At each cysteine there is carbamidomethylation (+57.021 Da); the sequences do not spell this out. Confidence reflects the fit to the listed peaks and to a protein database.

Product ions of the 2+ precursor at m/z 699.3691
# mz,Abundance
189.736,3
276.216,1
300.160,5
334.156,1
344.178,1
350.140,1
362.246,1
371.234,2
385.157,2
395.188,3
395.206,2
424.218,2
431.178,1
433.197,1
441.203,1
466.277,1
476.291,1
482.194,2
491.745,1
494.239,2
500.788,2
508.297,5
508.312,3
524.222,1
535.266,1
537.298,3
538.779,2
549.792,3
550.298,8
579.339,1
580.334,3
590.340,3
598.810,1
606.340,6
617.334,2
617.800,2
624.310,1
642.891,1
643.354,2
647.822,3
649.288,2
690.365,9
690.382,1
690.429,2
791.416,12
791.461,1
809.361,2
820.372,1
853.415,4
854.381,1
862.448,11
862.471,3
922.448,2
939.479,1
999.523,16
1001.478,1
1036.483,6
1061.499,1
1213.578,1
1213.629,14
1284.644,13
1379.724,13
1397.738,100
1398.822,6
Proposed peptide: IADVHAWENSKK
Match probability: 90%
Backbone bonds with an ion: 8 of 11 | Neutral mass: 1396.724 Da | Order not shown by the fragments: W7-E8, S10-K12
Annotated peaks: 999.523 y8; 1284.644 y11; 791.416 y6; 862.448 y7; 690.365 p-H2O 2+; 1036.483 b9; 300.160 b3; 549.792 y9 2+; 395.188 int. HAW; 922.448 b8; 617.800 b11-NH3 2+; 491.745 y8-NH3 2+; 1213.578 y10; 476.291 y4; 362.246 y3

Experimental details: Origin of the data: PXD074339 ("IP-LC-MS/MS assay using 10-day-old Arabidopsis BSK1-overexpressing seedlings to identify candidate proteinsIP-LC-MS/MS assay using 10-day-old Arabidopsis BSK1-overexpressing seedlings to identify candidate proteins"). The sample analysed here came from Arabidopsis thaliana. The sample: material: seedlings; time: 10 days; extract: anti-GFP immunoprecipitation. The peptides come from proteins digested with trypsin. The spectra come from timsTOF Pro, and fragmentation was by CID.